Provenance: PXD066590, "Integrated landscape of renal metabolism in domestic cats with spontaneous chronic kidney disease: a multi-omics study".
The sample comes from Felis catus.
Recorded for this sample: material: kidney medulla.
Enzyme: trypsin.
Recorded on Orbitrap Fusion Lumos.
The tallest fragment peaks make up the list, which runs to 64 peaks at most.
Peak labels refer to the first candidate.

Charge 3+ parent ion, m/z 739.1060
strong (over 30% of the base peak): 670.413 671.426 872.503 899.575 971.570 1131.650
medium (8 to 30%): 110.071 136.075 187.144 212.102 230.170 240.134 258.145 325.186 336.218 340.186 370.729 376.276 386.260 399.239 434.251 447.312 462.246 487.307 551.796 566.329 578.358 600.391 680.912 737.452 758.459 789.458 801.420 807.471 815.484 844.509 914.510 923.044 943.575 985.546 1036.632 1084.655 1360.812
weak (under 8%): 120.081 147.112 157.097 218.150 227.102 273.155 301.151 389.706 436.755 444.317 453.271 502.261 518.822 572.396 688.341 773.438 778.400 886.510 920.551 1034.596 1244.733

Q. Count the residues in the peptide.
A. Residues: 20.

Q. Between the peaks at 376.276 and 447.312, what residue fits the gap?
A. For a gap of 71.036, the match is alanine (A), with residue mass 71.037.

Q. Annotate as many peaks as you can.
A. y1 376.276; y2 447.312; y6 899.575; y7 1036.632; y7++ 518.822; y10 1360.812; y10++ 680.912; y11++ 737.452; y16++ 923.044; b2 157.097; b3 258.145; b3-H2O 240.134; SGGV internal 301.151; LPN internal 325.186; PEL internal 340.186; PELL internal 453.271; PNIH internal 462.246; PNIHPE internal 688.341; imm. H 110.071; whole tag 230.170

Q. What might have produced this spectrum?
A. GVTIASGGVLPNIHPELLAK(+229.16)
Est. probability: 0.99
Competing matches: none in contention